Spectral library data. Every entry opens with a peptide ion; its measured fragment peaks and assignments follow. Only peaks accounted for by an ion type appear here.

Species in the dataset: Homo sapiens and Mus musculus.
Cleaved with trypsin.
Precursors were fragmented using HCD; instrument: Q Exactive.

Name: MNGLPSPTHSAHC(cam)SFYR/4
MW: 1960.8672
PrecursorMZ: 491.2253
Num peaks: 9
136.076 999 Imm-Y
175.119 504 y1
582.758 174 y9++
681.802 288 y11++
725.318 168 y12++
732.311 80 y5
773.849 194 y13++
869.374 76 y6
1027.439 77 y8
Probability: 99%

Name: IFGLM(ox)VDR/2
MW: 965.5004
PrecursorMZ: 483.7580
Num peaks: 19
72.082 77 Imm-V
86.097 999 Imm-L/I
112.087 16 Imm-R-NH3
120.081 309 Imm-F
143.118 25 internal GL-CO
171.112 11 internal GL
175.119 135 y1
233.165 238 a2
261.159 62 b2
318.182 27 b3
325.172 19 y5++
389.215 21 y3
427.216 45 y7++
472.255 20 y4-CH4SO
536.250 43 y4
649.335 26 y5
706.355 139 y6
789.422 58 y7-CH4SO
853.422 51 y7
Probability: 99%

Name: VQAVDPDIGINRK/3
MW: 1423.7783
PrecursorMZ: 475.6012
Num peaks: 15
101.072 429 Imm-Q
129.103 770 y1-H2O
130.087 193 y1-NH3
147.113 252 y1
211.107 194 b2-NH3
228.134 348 b2
299.171 168 b3
350.727 161 y6++
456.767 999 y8++
514.282 141 y9++
587.363 537 y5
599.331 134 y11++
700.449 251 y6
912.524 288 y8
1027.546 141 y9
Probability: 99%